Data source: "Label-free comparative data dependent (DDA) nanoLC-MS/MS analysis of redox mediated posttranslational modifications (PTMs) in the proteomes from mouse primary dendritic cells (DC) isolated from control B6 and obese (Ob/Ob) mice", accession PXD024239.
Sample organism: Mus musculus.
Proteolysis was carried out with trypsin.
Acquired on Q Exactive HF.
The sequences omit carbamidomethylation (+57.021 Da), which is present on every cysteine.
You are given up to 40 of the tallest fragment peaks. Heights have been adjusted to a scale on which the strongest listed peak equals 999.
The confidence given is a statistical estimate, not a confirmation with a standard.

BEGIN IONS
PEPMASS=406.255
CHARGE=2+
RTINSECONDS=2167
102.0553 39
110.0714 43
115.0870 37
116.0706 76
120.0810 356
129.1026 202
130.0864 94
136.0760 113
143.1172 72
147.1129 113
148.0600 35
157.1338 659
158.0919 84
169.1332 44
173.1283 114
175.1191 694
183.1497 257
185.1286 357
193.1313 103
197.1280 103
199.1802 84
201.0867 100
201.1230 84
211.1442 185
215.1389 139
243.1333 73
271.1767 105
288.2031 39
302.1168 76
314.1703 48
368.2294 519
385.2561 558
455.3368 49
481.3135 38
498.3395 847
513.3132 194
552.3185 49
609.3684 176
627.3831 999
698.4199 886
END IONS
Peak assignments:
y1	175.12
y2	288.20
y3	385.26
y4	498.34
y5	627.38
y6	698.42
b2	185.13
b3	314.17
y1-NH3	158.09
y2-NH3	271.18
y3-NH3	368.23
y4-NH3	481.31
y5-H2O	609.37
a2	157.13
internal LP-CO	183.15
internal AE	201.09
internal LP	211.14
internal EL-CO	215.14
internal EL	243.13
imm. E	102.06
Ranking: {"LAELPLR": 0.99}
Molecular formula: C37H66N10O10 | Share of listed intensity explained: 77% | Cleavages seen: 6 of 6 | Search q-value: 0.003 | From protein: Vacuolar protein sorting-associated protein 35 (Vps35, Q9EQH3) | Residues: 576-582 | Protein's organism: Mus musculus | Cleavage: one end was not made by the enzyme | Residues the ladder does not order: none